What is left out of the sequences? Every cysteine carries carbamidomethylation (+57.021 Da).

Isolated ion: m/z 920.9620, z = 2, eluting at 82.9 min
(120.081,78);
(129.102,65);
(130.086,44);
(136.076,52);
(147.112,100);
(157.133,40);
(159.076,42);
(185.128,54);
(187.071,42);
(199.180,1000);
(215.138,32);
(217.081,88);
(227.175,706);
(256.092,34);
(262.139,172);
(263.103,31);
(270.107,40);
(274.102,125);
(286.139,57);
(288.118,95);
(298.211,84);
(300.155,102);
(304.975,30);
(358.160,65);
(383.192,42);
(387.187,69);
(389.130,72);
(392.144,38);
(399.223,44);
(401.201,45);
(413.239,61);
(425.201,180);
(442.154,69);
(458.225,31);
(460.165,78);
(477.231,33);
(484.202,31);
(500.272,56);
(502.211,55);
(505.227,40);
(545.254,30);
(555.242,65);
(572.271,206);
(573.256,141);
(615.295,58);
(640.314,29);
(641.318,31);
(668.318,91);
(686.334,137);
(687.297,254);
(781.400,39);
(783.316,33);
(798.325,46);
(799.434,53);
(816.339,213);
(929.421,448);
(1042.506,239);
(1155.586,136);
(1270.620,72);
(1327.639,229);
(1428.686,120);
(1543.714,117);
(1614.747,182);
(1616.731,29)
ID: LLADTGDLILEN[Deamidated]FYDK (high, 98%)
Modified residues: deamidation on N12; Calculated monoisotopic mass: 1839.9142 Da; Explained intensity: 88%; Bond coverage: 14 of 15; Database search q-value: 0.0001; Precursor neutral mass: 1839.909 Da; Order not shown by the fragments: none
Marked peaks:
  199.180 a2
  227.175 b2
  929.421 y7
  687.297 y5
  1042.506 y8
  1327.639 y11
  816.339 y6
  572.271 y4
  1614.747 y14
  425.201 y3
  262.139 y2
  686.334 b7
  1155.586 y9
  274.102 int. DTG
  1428.686 y12
  1543.714 y13
  300.155 int. LAD
  147.112 y1
  288.118 int. ADT
  668.318 b7-H2O
  217.081 int. DT
  298.211 b3
  120.081 Imm-F
  1270.620 y10
  389.130 int. DTGD
  387.187 int. TGDL
  129.102 y1-H2O
  555.242 y4-NH3
  358.160 int. LEN[Deamidated]
  413.239 b4
  286.139 int. GDL
  185.128 int. LA
  136.076 Imm-Y
  798.325 y6-H2O
  401.201 int. LADT
  399.223 int. GDLI
  130.086 y1-NH3
  159.076 int. TG
  187.071 int. AD
  157.133 int. LA-CO
  270.107 int. ADT-H2O
  505.227 int. LEN[Deamidated]F
  781.400 b8-H2O
  392.144 int. EN[Deamidated]F
  256.092 int. DTG-H2O
  263.103 int. N[Deamidated]F

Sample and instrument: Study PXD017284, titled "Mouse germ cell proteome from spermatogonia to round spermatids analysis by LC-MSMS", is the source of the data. In terms of species, the sample is from Mus musculus. Proteomic profiling of mouse male germ cells isolated at nine sub-stages of spermatogenesis, from spermatogonia through meiosis to round spermatids. Each sample's peptides were split into five high-pH fractions and each fraction was analysed three times. Conditions of this sample: material: male germ cells; time: round spermatids; fraction: fraction 1. Digested with trypsin. Instrument: Q Exactive HF (fragmentation by HCD).